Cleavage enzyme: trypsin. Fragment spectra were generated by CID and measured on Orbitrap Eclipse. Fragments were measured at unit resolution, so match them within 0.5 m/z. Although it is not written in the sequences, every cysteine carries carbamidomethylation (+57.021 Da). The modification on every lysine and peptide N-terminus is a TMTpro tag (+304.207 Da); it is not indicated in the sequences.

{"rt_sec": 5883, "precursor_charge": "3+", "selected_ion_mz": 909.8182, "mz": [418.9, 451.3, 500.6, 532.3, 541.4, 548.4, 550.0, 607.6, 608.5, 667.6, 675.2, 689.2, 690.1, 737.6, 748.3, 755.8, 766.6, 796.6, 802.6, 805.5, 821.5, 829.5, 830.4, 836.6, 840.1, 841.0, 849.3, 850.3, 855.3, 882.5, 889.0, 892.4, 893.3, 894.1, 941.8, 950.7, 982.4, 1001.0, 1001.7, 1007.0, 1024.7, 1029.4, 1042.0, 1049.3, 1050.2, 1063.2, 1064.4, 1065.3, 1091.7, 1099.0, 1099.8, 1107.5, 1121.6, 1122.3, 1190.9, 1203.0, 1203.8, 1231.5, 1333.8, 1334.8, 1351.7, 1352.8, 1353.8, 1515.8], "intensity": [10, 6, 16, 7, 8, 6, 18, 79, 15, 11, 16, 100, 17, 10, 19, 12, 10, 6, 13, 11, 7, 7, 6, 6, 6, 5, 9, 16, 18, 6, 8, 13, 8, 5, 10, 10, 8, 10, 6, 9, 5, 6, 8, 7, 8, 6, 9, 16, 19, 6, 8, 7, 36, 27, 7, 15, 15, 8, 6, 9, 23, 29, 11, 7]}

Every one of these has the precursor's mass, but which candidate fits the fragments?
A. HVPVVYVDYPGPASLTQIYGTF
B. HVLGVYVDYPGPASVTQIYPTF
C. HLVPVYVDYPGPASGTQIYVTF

Option A. For the b and y ions, the match counts are 19 for A, 3 for B and 4 for C.

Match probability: 99%
Fragment matches:
b5^2+: 418.9
b6^2+: 500.6
b2: 541.4
b7^2+: 550.0
b8^2+: 607.6
b9^2+: 689.2
b4 or b10^2+: 737.6
b12-H2O^2+: 805.5
y7: 829.5
b5: 836.6
b13^2+: 850.3
b16^2+: 1001.0
y9: 1029.4
b18^2+: 1121.6
b19^2+: 1203.0
b20^2+: 1231.5
y13-H2O: 1333.8
y13: 1351.7